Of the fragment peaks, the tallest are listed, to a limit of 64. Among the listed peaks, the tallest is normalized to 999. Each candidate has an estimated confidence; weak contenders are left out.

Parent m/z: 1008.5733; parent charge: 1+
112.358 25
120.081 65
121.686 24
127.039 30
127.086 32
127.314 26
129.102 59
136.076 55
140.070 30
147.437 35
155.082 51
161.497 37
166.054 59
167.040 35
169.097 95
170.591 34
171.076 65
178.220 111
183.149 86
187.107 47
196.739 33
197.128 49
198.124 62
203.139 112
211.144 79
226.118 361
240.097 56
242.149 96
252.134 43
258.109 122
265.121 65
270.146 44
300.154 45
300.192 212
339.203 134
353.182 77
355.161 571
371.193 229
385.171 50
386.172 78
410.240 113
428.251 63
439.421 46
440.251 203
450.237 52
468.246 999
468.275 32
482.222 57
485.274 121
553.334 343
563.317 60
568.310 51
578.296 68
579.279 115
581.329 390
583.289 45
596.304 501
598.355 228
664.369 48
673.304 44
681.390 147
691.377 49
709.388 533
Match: LPQELQPAL [99%]
Chemical formula: C46H77N11O14 | Calculated mass: 1007.5651 Da | Backbone bonds with an ion: 6 of 8 | Taxon: Homo sapiens | Residues whose order the peaks leave open: L1-P2, A8-L9
Ions assigned:
mz,ion
183.15,a2+
203.14,y2+
211.14,b2+
300.19,y3+
339.20,b3+
353.18,internal QEL-H2O
355.16,internal PQE
371.19,internal QEL
410.24,y4-H2O+
428.25,y4+
440.25,a4+
450.24,b4-H2O+
468.25,b4+
553.33,a5+
563.32,b5-H2O+
581.33,b5+
596.30,internal PQELQ
681.39,a6+
691.38,b6-H2O+
709.39,b6+

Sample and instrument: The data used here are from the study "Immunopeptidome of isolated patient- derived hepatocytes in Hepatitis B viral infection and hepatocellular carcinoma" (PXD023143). The sample under study is from Homo sapiens. Sample details: extract: HLA-I bound peptides (immunoprecipitation). Undigested sample; no protease applied. Fragmentation by HCD; spectra measured on Orbitrap Fusion Lumos.